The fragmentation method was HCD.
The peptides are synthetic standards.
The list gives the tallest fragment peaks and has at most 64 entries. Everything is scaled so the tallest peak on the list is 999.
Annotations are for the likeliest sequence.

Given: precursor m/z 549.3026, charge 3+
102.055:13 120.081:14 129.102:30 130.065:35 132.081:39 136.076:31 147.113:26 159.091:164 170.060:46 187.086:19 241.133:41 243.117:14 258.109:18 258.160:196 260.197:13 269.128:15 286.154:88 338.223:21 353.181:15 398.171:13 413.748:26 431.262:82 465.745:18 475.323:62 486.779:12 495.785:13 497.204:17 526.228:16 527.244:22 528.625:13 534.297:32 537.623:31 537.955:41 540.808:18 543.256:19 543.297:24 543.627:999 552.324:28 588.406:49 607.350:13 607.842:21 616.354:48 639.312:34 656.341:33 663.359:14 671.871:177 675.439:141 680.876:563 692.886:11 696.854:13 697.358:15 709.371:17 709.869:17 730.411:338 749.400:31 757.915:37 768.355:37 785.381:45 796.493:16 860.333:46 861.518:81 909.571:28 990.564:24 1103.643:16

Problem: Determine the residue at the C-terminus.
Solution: The residue is lysine (K).

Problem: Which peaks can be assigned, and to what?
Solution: 102.055 (E immonium), 129.102 (y1-H2O), 147.113 (y1), 159.091 (W immonium), 258.109 (internal-EQ), 258.160 (a2), 260.197 (y2), 286.154 (b2), 338.223 (y6^2), 431.262 (y7^2), 475.323 (y4), 486.779 (y8-H2O^2), 495.785 (y8^2), 526.228 (b4-NH3), 543.256 (b4), 543.297 (prec-H2O^3), 543.627 (prec-NH3^3), 552.324 (y9^2), 588.406 (y5), 607.350 (y10-H2O^2), 607.842 (y10-NH3^2), 616.354 (y10^2), 639.312 (b5-NH3), 656.341 (b5), 671.871 (y11-H2O^2), 675.439 (y6), 680.876 (y11^2), 730.411 (y12^2), 768.355 (b6-NH3), 785.381 (b6), 861.518 (y7), 990.564 (y8), 1103.643 (y9)

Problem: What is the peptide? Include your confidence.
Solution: WVEQLEWSLSKLK
Match confidence: 0.99